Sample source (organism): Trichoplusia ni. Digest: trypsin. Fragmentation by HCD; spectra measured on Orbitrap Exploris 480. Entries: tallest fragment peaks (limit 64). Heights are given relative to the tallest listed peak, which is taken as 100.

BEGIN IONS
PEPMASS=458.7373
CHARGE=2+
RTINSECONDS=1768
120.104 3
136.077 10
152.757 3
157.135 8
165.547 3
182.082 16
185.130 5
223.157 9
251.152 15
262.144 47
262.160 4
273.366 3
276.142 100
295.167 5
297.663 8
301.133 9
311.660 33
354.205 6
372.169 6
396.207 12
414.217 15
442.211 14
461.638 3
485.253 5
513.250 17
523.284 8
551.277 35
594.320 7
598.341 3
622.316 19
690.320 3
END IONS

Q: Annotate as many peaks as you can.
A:
136.077 immonium Y
157.135 AL-CO internal
182.082 y1
185.130 AL internal
223.157 a2
251.152 b2
276.142 b4++
295.167 y2
301.133 YH internal
311.660 b5++
372.169 YHA internal
396.207 b3-H2O
414.217 b3
485.253 y4-H2O
523.284 a4
551.277 b4
594.320 a5
622.316 b5

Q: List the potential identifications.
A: HLYHALY, 95%

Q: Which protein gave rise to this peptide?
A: Ribosomal protein L19 (LOC113496638, A0A7E5VTX2), residues 118 to 124.